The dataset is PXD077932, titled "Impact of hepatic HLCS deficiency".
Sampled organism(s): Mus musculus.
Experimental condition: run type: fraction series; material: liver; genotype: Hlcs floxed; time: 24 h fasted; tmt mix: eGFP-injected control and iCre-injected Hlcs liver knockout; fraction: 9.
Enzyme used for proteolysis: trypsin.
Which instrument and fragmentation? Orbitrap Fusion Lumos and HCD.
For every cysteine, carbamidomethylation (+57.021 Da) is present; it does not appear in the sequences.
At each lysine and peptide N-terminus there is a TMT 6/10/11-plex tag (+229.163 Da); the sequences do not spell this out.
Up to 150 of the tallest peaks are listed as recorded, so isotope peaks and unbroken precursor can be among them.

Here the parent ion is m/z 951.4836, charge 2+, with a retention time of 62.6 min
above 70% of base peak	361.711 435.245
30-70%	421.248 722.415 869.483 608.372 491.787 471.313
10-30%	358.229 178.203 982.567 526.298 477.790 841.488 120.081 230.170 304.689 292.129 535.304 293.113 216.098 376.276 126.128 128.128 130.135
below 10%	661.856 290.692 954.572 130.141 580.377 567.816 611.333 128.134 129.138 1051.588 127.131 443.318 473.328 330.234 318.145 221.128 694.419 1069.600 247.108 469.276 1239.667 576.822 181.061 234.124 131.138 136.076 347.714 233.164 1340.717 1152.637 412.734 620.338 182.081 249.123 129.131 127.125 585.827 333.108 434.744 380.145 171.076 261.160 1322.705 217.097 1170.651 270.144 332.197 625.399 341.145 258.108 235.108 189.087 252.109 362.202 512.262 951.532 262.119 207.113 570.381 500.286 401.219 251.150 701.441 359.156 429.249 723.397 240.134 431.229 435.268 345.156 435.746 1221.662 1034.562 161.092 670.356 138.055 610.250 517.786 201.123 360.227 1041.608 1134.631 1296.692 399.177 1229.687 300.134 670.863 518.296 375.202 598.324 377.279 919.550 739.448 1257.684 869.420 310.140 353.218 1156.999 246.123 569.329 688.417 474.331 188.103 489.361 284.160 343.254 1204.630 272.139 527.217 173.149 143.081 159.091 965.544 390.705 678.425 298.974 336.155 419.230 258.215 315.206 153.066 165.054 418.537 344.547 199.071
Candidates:
1. QIHNFISTSTFSQY, 0.99
PTMs: only the fixed ones
Chemical formula: C84[13C]4H129N20[15N]O26
Monoisotopic mass: 1900.9522 Da
Mass error: +0.2 ppm
Explained intensity: 46%
Peak labels:
mz,ion
120.081,immonium F
126.128,tag reporter
127.125,tag reporter
127.131,tag reporter
128.128,tag reporter
128.134,tag reporter
129.131,tag reporter
129.138,tag reporter
130.135,tag reporter
130.141,tag reporter
131.138,tag reporter
136.076,immonium Y
182.081,y1
230.170,whole tag
292.129,y2-H2O
293.113,y2-NH3
310.140,y2
318.145,internal STF-H2O
330.234,a1
336.155,internal STF
358.229,b1
375.202,internal NFI
380.145,y3-NH3
399.177,internal HNF
443.318,a2
471.313,b2
512.262,internal IHNF
526.298,b7-H2O^2
527.217,y4-NH3
535.304,b7^2
576.822,b8-H2O^2
580.377,a3
585.827,b8^2
608.372,b3
620.338,b9-H2O^2
694.419,a4
722.415,b4
841.488,a5
869.483,b5
954.572,a6
965.544,b6-NH3
982.567,b6
1041.608,a7
1051.588,b7-H2O
1069.600,b7
1152.637,b8-H2O
1170.651,b8
1229.687,a9
1239.667,b9-H2O
1257.684,b9
1340.717,b10-H2O